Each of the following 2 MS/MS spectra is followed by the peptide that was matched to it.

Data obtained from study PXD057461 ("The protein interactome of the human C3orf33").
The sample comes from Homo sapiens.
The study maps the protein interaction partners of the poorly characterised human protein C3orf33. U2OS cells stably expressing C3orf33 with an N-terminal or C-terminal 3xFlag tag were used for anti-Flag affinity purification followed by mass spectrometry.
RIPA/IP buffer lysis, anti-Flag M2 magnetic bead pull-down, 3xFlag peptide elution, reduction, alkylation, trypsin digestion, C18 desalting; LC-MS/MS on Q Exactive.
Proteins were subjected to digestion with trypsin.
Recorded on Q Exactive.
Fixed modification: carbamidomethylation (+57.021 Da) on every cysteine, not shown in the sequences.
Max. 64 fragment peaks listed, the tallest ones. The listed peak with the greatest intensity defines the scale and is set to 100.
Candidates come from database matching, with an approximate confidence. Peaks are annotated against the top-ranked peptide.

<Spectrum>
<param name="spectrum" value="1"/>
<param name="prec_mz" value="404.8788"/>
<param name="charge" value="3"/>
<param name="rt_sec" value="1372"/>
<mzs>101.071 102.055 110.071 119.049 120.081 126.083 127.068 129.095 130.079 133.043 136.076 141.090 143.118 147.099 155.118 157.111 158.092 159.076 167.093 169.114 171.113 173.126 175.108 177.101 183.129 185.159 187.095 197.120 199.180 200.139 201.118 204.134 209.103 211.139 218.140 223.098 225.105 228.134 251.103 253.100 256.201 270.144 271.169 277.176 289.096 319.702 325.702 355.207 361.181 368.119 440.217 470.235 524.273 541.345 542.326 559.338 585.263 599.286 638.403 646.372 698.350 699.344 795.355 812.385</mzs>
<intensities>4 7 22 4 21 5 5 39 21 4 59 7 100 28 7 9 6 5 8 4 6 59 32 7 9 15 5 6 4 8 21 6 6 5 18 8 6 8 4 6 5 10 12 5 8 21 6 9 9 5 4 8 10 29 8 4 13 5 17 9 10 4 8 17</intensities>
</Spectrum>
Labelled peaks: 355.21 y3 +HAK, 470.24 y4 +D, 585.26 y5 +D, 698.35 y6 +L, 812.39 y7 +N, 200.14 y2-H2O, 795.36 y7-NH3, 270.14 b3-H2O, 173.13 a2, 110.07 Imm-H
Candidate sequences:
1) LSSLNLDDHAK (99%)

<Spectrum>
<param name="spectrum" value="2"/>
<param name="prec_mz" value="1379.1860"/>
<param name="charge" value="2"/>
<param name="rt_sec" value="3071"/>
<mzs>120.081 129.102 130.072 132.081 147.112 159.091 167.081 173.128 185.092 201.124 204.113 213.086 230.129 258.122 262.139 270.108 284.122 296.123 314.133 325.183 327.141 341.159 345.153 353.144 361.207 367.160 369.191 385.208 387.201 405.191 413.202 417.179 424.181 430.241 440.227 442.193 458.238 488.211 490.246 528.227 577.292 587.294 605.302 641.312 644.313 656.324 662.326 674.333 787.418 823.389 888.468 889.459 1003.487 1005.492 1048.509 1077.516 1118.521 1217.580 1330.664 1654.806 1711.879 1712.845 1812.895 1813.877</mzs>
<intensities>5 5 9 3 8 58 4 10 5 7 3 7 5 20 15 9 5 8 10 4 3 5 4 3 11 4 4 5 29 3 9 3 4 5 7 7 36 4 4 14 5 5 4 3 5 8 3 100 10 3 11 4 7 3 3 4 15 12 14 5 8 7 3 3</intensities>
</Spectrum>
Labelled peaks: 147.11 y1 +K, 262.14 y2 +D, 361.21 y3 +V, 490.25 y4 +E, 577.29 y5 +S, 674.33 y6 +P, 787.42 y7 +L, 888.47 y8 +T, 1003.49 y9 +D, 1118.52 y10 +D, 1217.58 y11 +V, 1330.66 y12 +L, 1711.88 y16, 1812.90 y17 +T, 1048.51 y20++ +PDA, 201.12 b2 +SI, 387.20 b3 +W, 458.24 b4 +A, 605.30 b5 +F, 662.33 b6 +G, 129.10 y1-H2O, 656.32 y6-H2O, 369.19 b3-H2O, 440.23 b4-H2O, 587.29 b5-H2O, 644.31 b6-H2O, 173.13 a2, 430.24 a4, 167.08 int(PS-H2O), 185.09 int(PS), 213.09 int(PD), 230.13 int(WA-CO), 258.12 int(WA), 270.11 int(GPD), 284.12 int(PDA), 296.12 int(PSE-H2O), 314.13 int(PSE), 325.18 int(PNI), 405.19 int(WAF), 413.20 int(PSEV), 442.19 int(PDATG), 528.23 int(PSEVD), 120.08 Imm-F, 159.09 Imm-W
Candidate sequences:
1) SIWAFGPDATGPNILVDDTLPSEVDK (99%)